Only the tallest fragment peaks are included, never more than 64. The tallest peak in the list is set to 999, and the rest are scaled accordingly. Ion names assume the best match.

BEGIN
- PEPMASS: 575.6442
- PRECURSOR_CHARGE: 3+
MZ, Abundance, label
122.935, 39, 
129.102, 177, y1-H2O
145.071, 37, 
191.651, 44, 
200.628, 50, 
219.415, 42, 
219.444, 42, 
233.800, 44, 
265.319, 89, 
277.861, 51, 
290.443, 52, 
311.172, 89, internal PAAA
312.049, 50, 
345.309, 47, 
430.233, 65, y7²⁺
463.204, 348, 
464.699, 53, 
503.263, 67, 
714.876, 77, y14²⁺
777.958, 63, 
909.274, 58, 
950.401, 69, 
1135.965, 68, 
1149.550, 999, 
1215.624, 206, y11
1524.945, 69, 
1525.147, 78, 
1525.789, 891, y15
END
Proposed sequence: AKPAAAPASTPQKTEEK, 90%
Modifications: none | Molecular formula: C74H125N21O26 | Backbone bonds with an ion: 4 of 16 | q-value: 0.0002 | Measured neutral mass: 1723.911 Da | Order not fixed by the main ion series: A1-K2, P7-T10, P11-K17

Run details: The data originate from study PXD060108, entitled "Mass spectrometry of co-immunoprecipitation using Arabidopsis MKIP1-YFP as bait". Source organism: Arabidopsis thaliana. The sample: strain: Col-0; extract: anti-YFP co-immunoprecipitate. Enzymatic digestion was performed using trypsin. Data acquired on Q Exactive. Peaks come from MaxQuant's processed lists, in which most multiply charged fragments are given as 1+.